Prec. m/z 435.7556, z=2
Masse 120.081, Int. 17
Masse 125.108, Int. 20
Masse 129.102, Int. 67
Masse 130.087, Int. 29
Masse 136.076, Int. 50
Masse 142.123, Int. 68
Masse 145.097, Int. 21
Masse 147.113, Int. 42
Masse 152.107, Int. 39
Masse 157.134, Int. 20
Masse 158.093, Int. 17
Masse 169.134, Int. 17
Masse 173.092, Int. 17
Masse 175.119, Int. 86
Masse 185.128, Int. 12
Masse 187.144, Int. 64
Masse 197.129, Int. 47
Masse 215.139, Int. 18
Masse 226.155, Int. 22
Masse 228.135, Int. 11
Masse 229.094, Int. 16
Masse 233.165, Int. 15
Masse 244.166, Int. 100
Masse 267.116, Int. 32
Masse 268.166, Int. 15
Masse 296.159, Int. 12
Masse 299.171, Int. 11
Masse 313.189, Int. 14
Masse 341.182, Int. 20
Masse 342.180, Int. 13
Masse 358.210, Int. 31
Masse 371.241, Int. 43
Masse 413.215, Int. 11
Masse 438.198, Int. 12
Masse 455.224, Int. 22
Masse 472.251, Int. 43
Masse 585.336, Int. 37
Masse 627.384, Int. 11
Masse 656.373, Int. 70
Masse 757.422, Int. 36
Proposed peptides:
1) LTALNNPK - confident, 99%
Modifications: none
Molecular formula: C38H67N11O12
Share of listed intensity explained: 63%
Backbone bonds with an ion: 7 of 7
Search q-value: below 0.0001
Protein match: Outer membrane assembly protein (asmA, B4ESZ0)
Taxon: Proteus mirabilis
Precursor neutral mass: 869.497 Da
Residues the ladder does not order: none
Fragment assignments:
147.113 → y1
244.166 → y2
358.210 → y3
472.251 → y4
585.336 → y5
656.373 → y6
757.422 → y7
215.139 → b2
129.102 → y1-18
130.087 → y1-17
226.155 → y2-18
341.182 → y3-17
455.224 → y4-17
197.129 → b2-18
268.166 → b3-18
187.144 → a2
145.097 → int TA-28
157.134 → int AL-28
173.092 → int TA
185.128 → int AL
228.135 → int LN
229.094 → int NN
299.171 → int ALN
413.215 → int ALNN

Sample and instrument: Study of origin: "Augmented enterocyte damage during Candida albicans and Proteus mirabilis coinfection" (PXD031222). The study covers Candida albicans and Proteus mirabilis HI4320. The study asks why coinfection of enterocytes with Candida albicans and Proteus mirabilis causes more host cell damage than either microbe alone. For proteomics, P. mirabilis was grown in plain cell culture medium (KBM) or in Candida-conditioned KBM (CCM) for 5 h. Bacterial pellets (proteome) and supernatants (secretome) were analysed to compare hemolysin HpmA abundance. Sample details: strain: HI4320; medium: KBM cell culture medium; treatment: none (unconditioned medium); time: 5 h. The digest was prepared with trypsin. Acquired on Q Exactive HF.